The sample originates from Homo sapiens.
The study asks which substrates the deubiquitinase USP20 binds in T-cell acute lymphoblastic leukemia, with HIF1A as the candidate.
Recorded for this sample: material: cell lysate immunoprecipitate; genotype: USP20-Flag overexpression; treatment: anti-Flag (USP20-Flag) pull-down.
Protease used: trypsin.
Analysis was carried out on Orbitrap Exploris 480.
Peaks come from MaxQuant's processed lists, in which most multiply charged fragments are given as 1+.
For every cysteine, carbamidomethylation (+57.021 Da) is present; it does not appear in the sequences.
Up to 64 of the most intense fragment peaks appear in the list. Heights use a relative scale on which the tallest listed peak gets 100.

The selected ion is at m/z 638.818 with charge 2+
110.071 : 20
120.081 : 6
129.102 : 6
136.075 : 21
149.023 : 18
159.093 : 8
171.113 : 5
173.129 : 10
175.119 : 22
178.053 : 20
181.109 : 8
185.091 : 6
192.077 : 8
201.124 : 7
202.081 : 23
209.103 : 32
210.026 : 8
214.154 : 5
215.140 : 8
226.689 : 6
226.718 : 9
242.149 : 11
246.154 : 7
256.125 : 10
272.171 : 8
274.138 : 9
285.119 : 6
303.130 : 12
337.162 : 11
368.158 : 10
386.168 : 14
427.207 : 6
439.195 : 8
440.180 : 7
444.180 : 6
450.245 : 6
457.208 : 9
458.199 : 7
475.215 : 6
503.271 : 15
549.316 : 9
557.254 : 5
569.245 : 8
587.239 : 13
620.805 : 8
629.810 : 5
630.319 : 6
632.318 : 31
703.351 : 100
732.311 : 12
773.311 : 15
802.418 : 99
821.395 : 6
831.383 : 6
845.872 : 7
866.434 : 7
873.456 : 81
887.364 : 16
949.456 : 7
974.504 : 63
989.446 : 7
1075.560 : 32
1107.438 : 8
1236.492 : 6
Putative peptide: SNTTAVAEAWAR
Posterior probability: 0.99
Formula: C54H85N17O19; Theoretical neutral mass: 1275.6208 Da; Share of listed intensity explained: 58%; Backbone bonds with an ion: 9 of 11; Protein's organism: Homo sapiens; Neutral mass: 1275.621 Da; Termini: one end was not made by the enzyme
Labelled peaks: imm(W) (159.09), internal-AV (171.11), y_1 (175.12), b_2 (202.08), internal-AVA (242.15), y_2 (246.15), internal-TTA (274.14), b_3-H2O (285.12), b_3 (303.13), b_4-H2O (386.17), b_5-H2O (457.21), b_5 (475.22), y_4 (503.27), b_6-NH3 (557.25), p-H2O 2+ (629.81), y_5 (632.32), y_6 (703.35), y_7 (802.42), y_8 (873.46), y_9 (974.50), y_10 (1075.56)